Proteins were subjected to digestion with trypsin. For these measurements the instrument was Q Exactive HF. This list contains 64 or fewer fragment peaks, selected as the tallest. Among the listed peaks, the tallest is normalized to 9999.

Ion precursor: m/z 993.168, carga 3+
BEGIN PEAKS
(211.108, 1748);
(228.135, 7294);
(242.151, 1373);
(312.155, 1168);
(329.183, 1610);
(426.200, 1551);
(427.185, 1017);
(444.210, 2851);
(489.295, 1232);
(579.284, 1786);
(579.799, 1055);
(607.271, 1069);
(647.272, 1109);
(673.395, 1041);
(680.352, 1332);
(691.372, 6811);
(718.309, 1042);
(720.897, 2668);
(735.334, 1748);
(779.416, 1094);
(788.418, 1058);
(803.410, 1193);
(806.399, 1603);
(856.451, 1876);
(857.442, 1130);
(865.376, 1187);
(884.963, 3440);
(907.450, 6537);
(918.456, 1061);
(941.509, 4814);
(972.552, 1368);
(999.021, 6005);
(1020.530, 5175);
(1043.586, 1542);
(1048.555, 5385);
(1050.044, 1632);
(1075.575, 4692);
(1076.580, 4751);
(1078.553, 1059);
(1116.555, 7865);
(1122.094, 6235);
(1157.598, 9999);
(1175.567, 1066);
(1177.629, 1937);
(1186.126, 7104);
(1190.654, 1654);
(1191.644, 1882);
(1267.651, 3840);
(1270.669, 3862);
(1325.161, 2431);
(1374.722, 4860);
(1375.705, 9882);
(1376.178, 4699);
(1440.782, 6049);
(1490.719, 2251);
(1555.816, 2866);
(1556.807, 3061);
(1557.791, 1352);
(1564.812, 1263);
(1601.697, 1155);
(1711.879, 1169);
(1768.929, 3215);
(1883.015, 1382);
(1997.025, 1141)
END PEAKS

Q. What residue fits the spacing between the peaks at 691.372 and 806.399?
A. gap=115.027; residue=aspartate (D); residue mass=115.027

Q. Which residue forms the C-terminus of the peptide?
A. Arginine, symbol R.

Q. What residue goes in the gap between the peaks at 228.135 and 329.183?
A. For a gap of 101.048, the match is threonine (T), with residue mass 101.048.

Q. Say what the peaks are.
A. 1157.60 y9; 1375.71 y25^2; 228.14 b2; 1186.13 y22^2; 691.37 y5; 907.45 y7; 1122.09 y20^2; 1440.78 y12; 999.02 y18^2; 1048.56 y19^2; 1020.53 y8; 941.51 y17^2; 1270.67 y10; 1267.65 y23^2; 884.96 y16^2; 1768.93 y16; 1556.81 y13 M+1; 1555.82 y13; 444.21 b4; 720.90 y12^2; 1325.16 y24^2; 856.45 y15^2; 211.11 b2-NH3; 735.33 b7; 329.18 b3; 806.40 y6; 426.20 b4-H2O; 489.30 y3; 865.38 b8-NH3; 1711.88 y15; 312.16 b3-NH3; 1997.03 y18; 647.27 b6-NH3; 607.27 b5; 718.31 b7-NH3; 427.19 b4-NH3

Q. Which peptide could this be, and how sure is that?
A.
1. NLTDYGAFVDLGGVDGLLHITDMAWKR (0.99)